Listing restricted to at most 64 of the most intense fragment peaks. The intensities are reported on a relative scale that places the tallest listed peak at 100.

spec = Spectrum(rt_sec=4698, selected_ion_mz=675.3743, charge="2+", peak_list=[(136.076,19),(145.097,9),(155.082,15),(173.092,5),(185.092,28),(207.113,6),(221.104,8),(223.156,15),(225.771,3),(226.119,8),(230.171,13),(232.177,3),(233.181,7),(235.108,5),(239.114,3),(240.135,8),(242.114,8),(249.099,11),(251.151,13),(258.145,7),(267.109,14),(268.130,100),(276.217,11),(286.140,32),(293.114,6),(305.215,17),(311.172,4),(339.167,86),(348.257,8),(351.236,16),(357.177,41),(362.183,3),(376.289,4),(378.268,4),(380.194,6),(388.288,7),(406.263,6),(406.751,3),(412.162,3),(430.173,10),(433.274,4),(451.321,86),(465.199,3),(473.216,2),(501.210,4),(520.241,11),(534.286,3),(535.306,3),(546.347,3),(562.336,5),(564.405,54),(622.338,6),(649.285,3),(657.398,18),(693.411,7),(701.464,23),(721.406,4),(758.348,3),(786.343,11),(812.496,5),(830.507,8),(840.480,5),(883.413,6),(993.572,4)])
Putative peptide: [Acetyl]-AATAYEHLK[TMTpro] [very strong, 99%]
PTMs: acetylation on the N-terminus and a TMTpro tag on K9
Chemical formula: C55[13C]7H97N13[15N]2O18
Monoisotopic mass: 1348.7312 Da
Error: +2.1 ppm
Intensity explained: 78%
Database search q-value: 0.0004
Species: Rattus norvegicus
Neutral mass: 1348.734 Da
Fragment assignments: imm Y (136.076) | internal-AT-CO (145.097) | internal-AT-H2O (155.082) | internal-AT (173.092) | b2 (185.092) | internal-AY-CO (207.113) | internal-HL-CO (223.156) | internal-AY (235.108) | internal-EH-CO (239.114) | internal-EH-H2O (249.099) | internal-HL (251.151) | a3 (258.145) | internal-EH (267.109) | b3-H2O (268.130) | b3 (286.140) | internal-YE (293.114) | tag ion (305.215) | b4-H2O (339.167) | b4 (357.177) | internal-EHL-H2O (362.183) | internal-EHL (380.194) | y4-H2O++ (406.751) | internal-YEH-H2O (412.162) | internal-YEH (430.173) | y1 (451.321) | internal-TAYE (465.199) | internal-AYEH (501.210) | b5 (520.241) | y2 (564.405) | b6 (649.285) | y3 (701.464) | a7 (758.348) | b7 (786.343) | y4-H2O (812.496) | y4 (830.507) | y5 (993.572)

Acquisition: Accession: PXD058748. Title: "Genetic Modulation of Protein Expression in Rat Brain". The sample under study is from Rattus norvegicus. Proteins were subjected to digestion with trypsin. Setup: Orbitrap Fusion, HCD.